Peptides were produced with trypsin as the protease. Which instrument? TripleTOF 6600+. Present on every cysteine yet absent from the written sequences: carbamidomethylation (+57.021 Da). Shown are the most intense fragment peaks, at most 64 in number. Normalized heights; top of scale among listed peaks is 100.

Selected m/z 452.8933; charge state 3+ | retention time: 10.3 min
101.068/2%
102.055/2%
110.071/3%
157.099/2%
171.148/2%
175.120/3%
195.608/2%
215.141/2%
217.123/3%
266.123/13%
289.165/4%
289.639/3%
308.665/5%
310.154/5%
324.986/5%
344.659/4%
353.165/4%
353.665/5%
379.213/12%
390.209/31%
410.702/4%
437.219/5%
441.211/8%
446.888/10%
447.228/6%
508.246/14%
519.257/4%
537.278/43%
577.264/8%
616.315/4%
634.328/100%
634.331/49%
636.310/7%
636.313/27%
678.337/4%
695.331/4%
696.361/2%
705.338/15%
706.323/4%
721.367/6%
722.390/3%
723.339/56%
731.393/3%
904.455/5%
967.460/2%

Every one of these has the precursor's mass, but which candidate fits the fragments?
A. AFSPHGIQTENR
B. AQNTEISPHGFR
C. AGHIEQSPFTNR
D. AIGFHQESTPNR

Answer: C (AGHIEQSPFTNR).

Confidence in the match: 0.99
Peaks accounted for:
175.120: y1
289.165: y2
390.209: y3
195.608: y3^2+
537.278: y4
634.331: y5
721.367: y6
266.123: b3
379.213: b4
508.246: b5
636.310: b6
723.339: b7
410.702: b8^2+
967.460: b9
519.257: y4-H2O
616.315: y5-H2O
308.665: y5-H2O^2+
705.338: b7-H2O
706.323: b7-NH3
353.165: b7-H2O^2+
353.665: b7-NH3^2+
446.888: precursor-H2O^3+
102.055: immonium E
110.071: immonium H